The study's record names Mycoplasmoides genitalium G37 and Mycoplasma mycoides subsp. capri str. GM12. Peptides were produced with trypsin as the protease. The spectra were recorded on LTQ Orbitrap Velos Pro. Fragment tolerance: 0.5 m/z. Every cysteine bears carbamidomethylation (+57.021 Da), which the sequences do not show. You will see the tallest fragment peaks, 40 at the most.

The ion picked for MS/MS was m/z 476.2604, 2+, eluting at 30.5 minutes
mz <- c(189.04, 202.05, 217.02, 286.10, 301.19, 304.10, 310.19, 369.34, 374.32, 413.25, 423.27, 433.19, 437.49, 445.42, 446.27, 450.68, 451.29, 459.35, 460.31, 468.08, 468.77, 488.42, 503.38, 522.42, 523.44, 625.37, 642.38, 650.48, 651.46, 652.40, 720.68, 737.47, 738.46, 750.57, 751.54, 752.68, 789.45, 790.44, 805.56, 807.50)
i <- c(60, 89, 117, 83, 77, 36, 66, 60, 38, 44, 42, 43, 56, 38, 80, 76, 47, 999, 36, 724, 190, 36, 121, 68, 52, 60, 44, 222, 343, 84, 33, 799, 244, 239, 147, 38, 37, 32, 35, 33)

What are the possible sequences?
SNVEVIYK (confidence 99%)

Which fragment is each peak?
{"202.05": "b2", "301.19": "b3", "310.19": "y2", "413.25": "b4-NH3", "423.27": "y3", "522.42": "y4", "625.37": "b6-NH3", "642.38": "b6", "651.46": "y5", "652.40": "y5 13C", "750.57": "y6", "751.54": "y6 13C", "805.56": "b7"}

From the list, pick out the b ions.
b2, b3, b6 and b7.

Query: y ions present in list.
y2, y3, y4, y5 and y6.